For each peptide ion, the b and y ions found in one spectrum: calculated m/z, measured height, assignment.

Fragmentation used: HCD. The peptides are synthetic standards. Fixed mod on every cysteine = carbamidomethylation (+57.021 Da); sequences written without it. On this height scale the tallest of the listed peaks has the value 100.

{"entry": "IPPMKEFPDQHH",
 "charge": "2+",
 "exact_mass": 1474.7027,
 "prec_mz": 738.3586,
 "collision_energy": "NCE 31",
 "peaks": {"156.08": [51, "y1+"],"211.14": [23, "b2+"],"293.14": [7, "y2+"],"308.20": [3, "b3+"],"421.19": [9, "y3+"],"519.24": [4, "y8++"],"633.27": [31, "y5+"],"633.29": [31, "y10++"],"681.82": [100, "y11++"],"780.34": [10, "y6+"],"843.44": [4, "b7+"],"909.38": [5, "y7+"],"1037.48": [5, "y8+"],"1168.52": [3, "y9+"],"1265.57": [35, "y10+"],"1320.64": [5, "b11+"]}}

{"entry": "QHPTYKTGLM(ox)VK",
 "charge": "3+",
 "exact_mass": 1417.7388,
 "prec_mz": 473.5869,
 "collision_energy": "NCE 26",
 "peaks": {"147.11": [6, "y1+"],"246.18": [1, "y2+"],"266.12": [7, "b2+"],"332.69": [6, "y6++"],"393.22": [3, "y3+"],"396.74": [4, "y7++"],"506.30": [5, "y4+"],"528.79": [7, "y9++"],"563.32": [23, "y5+"],"577.32": [100, "y10++"],"627.29": [3, "b5+"],"664.37": [29, "y6+"],"792.46": [5, "y7+"],"955.53": [4, "y8+"],"1056.58": [1, "y9+"]}}

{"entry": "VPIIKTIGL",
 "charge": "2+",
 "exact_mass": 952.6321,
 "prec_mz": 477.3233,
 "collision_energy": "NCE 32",
 "peaks": {"132.10": [8, "y1+"],"189.12": [12, "y2+"],"197.13": [13, "b2+"],"302.21": [2, "y3+"],"310.21": [3, "b3+"],"379.26": [1, "y7++"],"403.26": [3, "y4+"],"423.30": [1, "b4+"],"427.79": [100, "y8++"],"531.35": [20, "y5+"],"551.39": [6, "b5+"],"644.43": [60, "y6+"],"652.44": [2, "b6+"],"757.52": [24, "y7+"],"822.54": [1, "b8+"],"854.57": [9, "y8+"]}}

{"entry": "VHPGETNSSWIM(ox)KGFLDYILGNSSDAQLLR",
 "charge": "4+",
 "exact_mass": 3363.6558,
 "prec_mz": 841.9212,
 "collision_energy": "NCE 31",
 "peaks": {"175.12": [37, "y1+"],"237.13": [76, "b2+"],"288.20": [18, "y2+"],"334.19": [6, "b3+"],"401.29": [15, "y3+"],"520.25": [7, "b5+"],"529.35": [12, "y4+"],"600.38": [36, "y5+"],"621.30": [7, "b6+"],"715.41": [50, "y6+"],"770.86": [12, "b14++"],"802.44": [58, "y7+"],"844.40": [20, "b15++"],"889.47": [35, "y8+"],"900.94": [9, "b16++"],"909.41": [16, "b9+"],"915.46": [6, "y24+++"],"922.43": [9, "b25+++"],"958.45": [45, "b17++"],"1003.52": [42, "y9+"],"1005.54": [10, "y18++"],"1026.49": [15, "b28+++"],"1039.99": [27, "b18++"],"1043.52": [39, "y28+++"],"1060.54": [100, "y10+"],"1095.49": [19, "b10+"],"1096.53": [22, "b19++"],"1153.07": [9, "b20++"],"1173.62": [39, "y11+"],"1208.57": [16, "b11+"],"1355.60": [12, "b12+"],"1372.69": [7, "y24++"]}}

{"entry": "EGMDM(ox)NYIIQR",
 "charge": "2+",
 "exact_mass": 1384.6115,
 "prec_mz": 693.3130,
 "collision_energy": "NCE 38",
 "peaks": {"175.12": [63, "y1+"],"187.07": [22, "b2+"],"303.18": [68, "y2+"],"318.11": [2, "b3+"],"416.26": [100, "y3+"],"433.14": [2, "b4+"],"529.35": [86, "y4+"],"580.17": [2, "b5+"],"692.41": [60, "y5+"],"806.45": [64, "y6+"],"953.49": [7, "y7+"],"1068.51": [7, "y8+"]}}

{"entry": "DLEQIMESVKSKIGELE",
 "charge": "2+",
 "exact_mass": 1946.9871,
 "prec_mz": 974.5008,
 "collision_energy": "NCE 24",
 "peaks": {"148.06": [11, "y1+"],"229.12": [10, "b2+"],"261.14": [21, "y2+"],"358.16": [18, "b3+"],"447.21": [10, "y4+"],"486.22": [36, "b4+"],"560.29": [18, "y5+"],"599.30": [49, "b5+"],"675.35": [8, "y12++"],"688.39": [16, "y6+"],"694.86": [9, "b12++"],"730.34": [13, "b6+"],"751.40": [40, "b13++"],"775.42": [35, "y7+"],"779.91": [10, "b14++"],"795.92": [42, "y14++"],"844.43": [62, "b15++"],"859.39": [17, "b7+"],"860.45": [40, "y15++"],"900.97": [100, "b16++"],"903.51": [30, "y8+"],"916.99": [38, "y16++"],"1002.58": [13, "y9+"],"1089.61": [28, "y10+"],"1218.66": [15, "y11+"],"1260.61": [8, "b11+"],"1349.70": [22, "y12+"],"1501.79": [8, "b13+"]}}

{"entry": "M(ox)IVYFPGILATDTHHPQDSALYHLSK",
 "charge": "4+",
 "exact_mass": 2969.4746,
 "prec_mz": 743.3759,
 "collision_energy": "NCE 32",
 "peaks": {"147.11": [27, "y1+"],"234.14": [32, "y2+"],"261.13": [78, "b2+"],"347.23": [36, "y3+"],"360.20": [100, "b3+"],"484.29": [32, "y4+"],"523.26": [35, "b4+"],"617.30": [8, "y16+++"],"629.82": [7, "y11++"],"647.35": [25, "y5+"],"670.33": [28, "b5+"],"698.35": [14, "y12++"],"767.38": [11, "b6+"],"775.38": [8, "b21+++"],"817.41": [13, "y14++"],"824.40": [36, "b7+"],"874.92": [11, "y15++"],"875.42": [10, "b23+++"],"918.50": [21, "y8+"],"925.45": [19, "y16++"],"937.49": [18, "b8+"],"960.96": [29, "y17++"],"1017.51": [18, "y18++"],"1033.53": [9, "y9+"],"1151.08": [11, "y21++"],"1161.59": [7, "y10+"],"1162.57": [10, "b21++"],"1258.64": [84, "y11+"],"1395.70": [10, "y12+"]}}

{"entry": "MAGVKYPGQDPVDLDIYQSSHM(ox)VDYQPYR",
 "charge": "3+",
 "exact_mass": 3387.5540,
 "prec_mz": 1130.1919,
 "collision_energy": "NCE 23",
 "peaks": {"175.12": [4, "y1+"],"203.08": [3, "b2+"],"260.11": [10, "b3+"],"359.17": [31, "b4+"],"435.24": [15, "y3+"],"487.27": [20, "b5+"],"563.29": [5, "y4+"],"612.78": [7, "y9++"],"650.33": [80, "b6+"],"699.81": [3, "y11++"],"726.36": [29, "y5+"],"736.37": [4, "b14++"],"747.39": [4, "b7+"],"763.84": [2, "y12++"],"793.88": [3, "b15++"],"841.38": [8, "y6+"],"845.37": [5, "y13++"],"901.91": [9, "y14++"],"932.47": [7, "b9+"],"940.45": [9, "y7+"],"959.43": [4, "y15++"],"1015.97": [10, "y16++"],"1047.49": [23, "b10+"],"1087.49": [8, "y8+"],"1171.54": [46, "y19++"],"1224.55": [5, "y9+"],"1229.06": [8, "y20++"],"1243.61": [3, "b12+"],"1274.60": [2, "b23++"],"1311.58": [7, "y10+"],"1321.59": [5, "y22++"],"1332.11": [12, "b24++"],"1358.64": [4, "b13+"],"1370.12": [100, "y23++"],"1398.61": [8, "y11+"],"1413.64": [4, "b25++"],"1451.65": [24, "y24++"],"1477.67": [5, "b26++"],"1515.70": [6, "y25++"],"1526.67": [4, "y12+"],"1689.73": [4, "y13+"],"1699.84": [3, "b16+"]}}

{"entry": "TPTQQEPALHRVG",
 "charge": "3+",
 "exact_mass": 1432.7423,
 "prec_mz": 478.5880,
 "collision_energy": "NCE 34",
 "peaks": {"175.11": [1, "y2+"],"199.11": [22, "b2+"],"234.64": [25, "y4++"],"291.18": [12, "y5++"],"300.16": [4, "b3+"],"326.70": [4, "y6++"],"331.21": [23, "y3+"],"375.22": [50, "y7++"],"428.21": [9, "b4+"],"468.27": [92, "y4+"],"503.78": [4, "y9++"],"556.27": [19, "b5+"],"567.80": [5, "y10++"],"581.35": [60, "y5+"],"618.33": [16, "y11++"],"652.39": [36, "y6+"],"666.85": [4, "y12++"],"685.32": [27, "b6+"],"749.44": [100, "y7+"],"853.41": [5, "b8+"],"878.48": [13, "y8+"],"1006.54": [12, "y9+"],"1134.60": [2, "y10+"]}}

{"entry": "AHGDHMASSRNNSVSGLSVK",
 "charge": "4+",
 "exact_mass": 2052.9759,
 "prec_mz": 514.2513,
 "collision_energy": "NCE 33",
 "peaks": {"147.11": [62, "y1+"],"209.10": [53, "b2+"],"246.18": [23, "y2+"],"259.61": [33, "b5++"],"325.13": [9, "b6++"],"333.21": [19, "y3+"],"381.15": [21, "b4+"],"426.85": [8, "b12+++"],"455.86": [16, "b13+++"],"503.32": [7, "y5+"],"517.90": [5, "b15+++"],"518.21": [73, "b5+"],"558.62": [14, "y16+++"],"590.35": [62, "y6+"],"615.97": [31, "y18+++"],"639.77": [16, "b12++"],"667.85": [48, "y13++"],"683.29": [27, "b13++"],"703.37": [100, "y14++"],"768.89": [28, "y15++"],"804.85": [25, "b16++"],"861.39": [8, "b17++"]}}

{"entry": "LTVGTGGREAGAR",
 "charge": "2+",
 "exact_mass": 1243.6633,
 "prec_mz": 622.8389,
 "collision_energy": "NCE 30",
 "peaks": {"175.12": [100, "y1+"],"215.14": [41, "b2+"],"374.21": [97, "y4+"],"466.24": [11, "y10++"],"515.77": [23, "y11++"],"566.30": [22, "y12++"],"871.46": [62, "b9+"],"1070.56": [40, "b12+"]}}